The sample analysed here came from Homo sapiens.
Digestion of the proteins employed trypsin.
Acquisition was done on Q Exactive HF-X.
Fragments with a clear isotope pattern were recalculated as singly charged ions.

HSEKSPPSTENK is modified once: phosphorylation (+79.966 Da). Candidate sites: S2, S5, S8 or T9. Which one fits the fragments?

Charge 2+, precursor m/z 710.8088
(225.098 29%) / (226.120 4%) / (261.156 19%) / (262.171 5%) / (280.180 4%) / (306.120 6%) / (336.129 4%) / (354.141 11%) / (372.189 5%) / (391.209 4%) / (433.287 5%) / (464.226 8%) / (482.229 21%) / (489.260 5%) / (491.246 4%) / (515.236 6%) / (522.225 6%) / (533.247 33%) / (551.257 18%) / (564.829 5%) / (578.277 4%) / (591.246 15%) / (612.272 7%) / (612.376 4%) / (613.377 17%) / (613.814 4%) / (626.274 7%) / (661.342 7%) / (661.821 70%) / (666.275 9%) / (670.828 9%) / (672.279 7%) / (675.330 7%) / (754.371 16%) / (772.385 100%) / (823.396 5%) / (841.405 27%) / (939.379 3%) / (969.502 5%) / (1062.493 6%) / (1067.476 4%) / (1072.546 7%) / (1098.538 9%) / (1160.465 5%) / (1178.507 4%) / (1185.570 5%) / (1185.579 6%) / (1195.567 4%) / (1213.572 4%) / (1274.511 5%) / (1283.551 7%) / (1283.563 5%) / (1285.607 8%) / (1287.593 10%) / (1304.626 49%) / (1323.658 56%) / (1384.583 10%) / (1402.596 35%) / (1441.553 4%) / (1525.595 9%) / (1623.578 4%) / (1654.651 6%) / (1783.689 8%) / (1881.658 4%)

Supporting ion data: b2 at 225.098, b3 at 354.141 and y9 at 1067.476. Fit: S5, not S2. Agreement with y5 at 578.277, y6 at 675.330 and y7 at 772.385 is found for S5 but not for S8. The fragment evidence, y5 at 578.277, y6 at 675.330 and y7 at 772.385, agrees with S5 but not with T9. site: S5 | peptide: HSEKS(ph)PPSTENK.

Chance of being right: 99%
Assignments:
225.098 b2
261.156 y2
336.129 b3-H2O
354.141 b3
372.189 y3-H2O
464.226 b4-H2O
491.246 y4
551.257 b5-H3PO4
578.277 y5
626.274 int(PPSTEN)
661.821 parent-H3PO4++
675.330 y6
754.371 y7-H2O
772.385 y7
841.405 y8-H3PO4
939.379 y8
969.502 y9-H3PO4
1062.493 b10-H3PO4
1067.476 y9
1098.538 y10-H3PO4
1160.465 b10
1178.507 y10-H2O
1185.579 y11-H3PO4
1274.511 b11
1283.551 y11